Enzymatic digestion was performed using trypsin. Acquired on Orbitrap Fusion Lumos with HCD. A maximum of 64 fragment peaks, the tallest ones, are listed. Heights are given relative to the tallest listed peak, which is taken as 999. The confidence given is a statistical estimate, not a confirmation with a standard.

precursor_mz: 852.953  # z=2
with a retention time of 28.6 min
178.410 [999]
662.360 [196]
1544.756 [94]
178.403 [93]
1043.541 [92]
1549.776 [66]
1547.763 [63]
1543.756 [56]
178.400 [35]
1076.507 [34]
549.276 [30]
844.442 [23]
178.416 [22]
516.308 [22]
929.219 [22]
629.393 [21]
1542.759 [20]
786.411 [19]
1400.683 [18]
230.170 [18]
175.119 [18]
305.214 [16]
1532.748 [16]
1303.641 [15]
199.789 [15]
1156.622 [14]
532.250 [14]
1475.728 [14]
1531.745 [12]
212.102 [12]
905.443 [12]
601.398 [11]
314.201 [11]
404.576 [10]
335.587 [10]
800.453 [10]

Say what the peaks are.
ion	m/z
y1	175.119
y4	549.276
y5	662.360
y8	905.443
y10	1076.507
y12	1303.641
b2	516.308
b3	629.393
b5	800.453
b8	1043.541
b9	1156.622
y4-NH3	532.250
a3	601.398
prec-NH3++	844.442
tag ion	305.214

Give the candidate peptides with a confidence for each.
(tmtpro)-PNLGNGADLPNYR
Estimated probability: 0.99
Other contenders: none close